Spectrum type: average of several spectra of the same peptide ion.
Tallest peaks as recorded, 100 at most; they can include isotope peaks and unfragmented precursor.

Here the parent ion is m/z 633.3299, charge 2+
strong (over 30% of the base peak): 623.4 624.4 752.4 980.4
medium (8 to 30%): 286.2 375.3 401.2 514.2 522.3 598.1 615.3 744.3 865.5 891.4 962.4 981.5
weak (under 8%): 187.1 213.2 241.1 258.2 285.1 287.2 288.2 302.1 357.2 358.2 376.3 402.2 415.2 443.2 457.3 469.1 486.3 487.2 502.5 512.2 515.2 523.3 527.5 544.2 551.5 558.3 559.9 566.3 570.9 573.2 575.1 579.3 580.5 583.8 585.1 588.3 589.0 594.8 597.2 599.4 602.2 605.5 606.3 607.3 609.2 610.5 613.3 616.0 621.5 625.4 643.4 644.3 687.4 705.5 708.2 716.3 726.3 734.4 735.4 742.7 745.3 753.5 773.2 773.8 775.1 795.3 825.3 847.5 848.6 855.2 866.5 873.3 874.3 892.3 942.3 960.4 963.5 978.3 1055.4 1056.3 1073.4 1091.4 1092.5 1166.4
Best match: VWDLETFSLR, probability 99%
Modified residues: none; Elemental formula: C59H88N14O17; Cleavages seen: 9 of 9; From protein: Small ribosomal subunit protein RACK1 (cpc2, Q10281); Position in protein: 176-185
Assignments: y2 = 288.2; y3 = 375.3; y4 = 522.3; y5 = 623.4; y6 = 752.4; y7 = 865.5; y8 = 980.4; y9^2 = 583.8; b2 = 286.2; b3 = 401.2; b4 = 514.2; b5 = 643.4; b6 = 744.3; b7 = 891.4; b9 = 1091.4; y5-NH3 = 606.3; y6-H2O = 734.4; y7-H2O = 847.5; y8-H2O = 962.4; b6-H2O = 726.3; b8-H2O = 960.4; a2 = 258.2; a4 = 486.3; a5 = 615.3; y3 M+1 = 376.3; b3 M+1 = 402.2; b4 M+1 = 515.2; y4 M+1 = 523.3; b5 M+1 = 644.3; b6 M+1 = 745.3; y6 M+1 = 753.5; y7-H2O M+1 = 848.6; y7 M+1 = 866.5; b7 M+1 = 892.3; y8 M+1 = 981.5; b9 M+1 = 1092.5

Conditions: The sample originates from Schizosaccharomyces pombe. Fragmentation by CID. The fragment scans are low resolution (about ±0.5 m/z).